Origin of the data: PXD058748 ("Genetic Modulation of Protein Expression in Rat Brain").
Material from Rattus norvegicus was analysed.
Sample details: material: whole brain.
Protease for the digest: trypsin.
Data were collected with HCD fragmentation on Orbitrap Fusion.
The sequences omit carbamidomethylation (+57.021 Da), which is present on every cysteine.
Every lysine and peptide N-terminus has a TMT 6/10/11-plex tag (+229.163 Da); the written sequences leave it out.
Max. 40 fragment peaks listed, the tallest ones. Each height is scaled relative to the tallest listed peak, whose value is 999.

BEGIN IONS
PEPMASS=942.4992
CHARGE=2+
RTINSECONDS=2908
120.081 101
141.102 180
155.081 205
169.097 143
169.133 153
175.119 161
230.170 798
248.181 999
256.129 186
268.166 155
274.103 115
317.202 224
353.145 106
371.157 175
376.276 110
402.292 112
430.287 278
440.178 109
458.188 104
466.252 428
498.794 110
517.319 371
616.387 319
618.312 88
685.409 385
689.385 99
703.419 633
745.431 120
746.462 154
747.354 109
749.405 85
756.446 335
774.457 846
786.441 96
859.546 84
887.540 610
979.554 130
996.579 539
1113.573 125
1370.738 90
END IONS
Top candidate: SIVTDLVSQMDPHGR
Confidence: very likely
Modified residues: only the fixed ones
Precursor error: +3.4 ppm
Explained intensity: 21%
Bond coverage: 5 of 14
Protein match: Dynamin-like GTPase OPA1, mitochondrial (Opa1, Q2TA68)
Ions assigned:
175.119 → y1
466.252 → y4
317.202 → b1
430.287 → b2
745.431 → b5
402.292 → a2
230.170 → tag ion